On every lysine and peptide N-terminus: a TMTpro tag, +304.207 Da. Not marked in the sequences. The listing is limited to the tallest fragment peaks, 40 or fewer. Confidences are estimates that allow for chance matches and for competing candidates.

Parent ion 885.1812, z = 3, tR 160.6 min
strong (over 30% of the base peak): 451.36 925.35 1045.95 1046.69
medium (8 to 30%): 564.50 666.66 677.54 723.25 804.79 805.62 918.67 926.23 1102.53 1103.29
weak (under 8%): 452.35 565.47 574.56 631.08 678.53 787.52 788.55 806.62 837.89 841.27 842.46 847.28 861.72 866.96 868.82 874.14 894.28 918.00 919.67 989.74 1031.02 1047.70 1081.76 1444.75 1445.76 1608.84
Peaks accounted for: y1 at 451.36, y2 at 564.50, y3 at 677.54, y4 at 805.62, y5 at 918.67, y6 at 1046.69, b8^2 at 631.08, b9^2 at 666.66, b10 at 1444.75, b10^2 at 723.25, b11^2 at 804.79, b13^2 at 925.35, b15^2 at 1045.95, b16^2 at 1102.53, y4-H2O at 787.52, y12-H2O^2 at 874.14, y1 isotope at 452.35, y2 isotope at 565.47, y3 isotope at 678.53, y4 isotope at 806.62, y5 isotope at 919.67, y6 isotope at 1047.70
Candidate sequences:
* LENDLEELALYQIQLLK (0.90)
PTMs: only the fixed ones | Monoisotopic mass: 2652.5235 Da | Bonds covered: 9 of 16 | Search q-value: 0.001 | Taxon: Homo sapiens | Observed mass: 2652.522 Da

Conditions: Source species: Homo sapiens. Sample details: strain: HEK293T; material: cultured cells; extract: AHA-labelled newly synthesized proteins, streptavidin enrichment. Peptides were generated by digestion with trypsin. The measurements used Orbitrap Fusion Lumos as the mass spectrometer and CID for fragmentation. The fragment scans are low resolution (about ±0.5 m/z).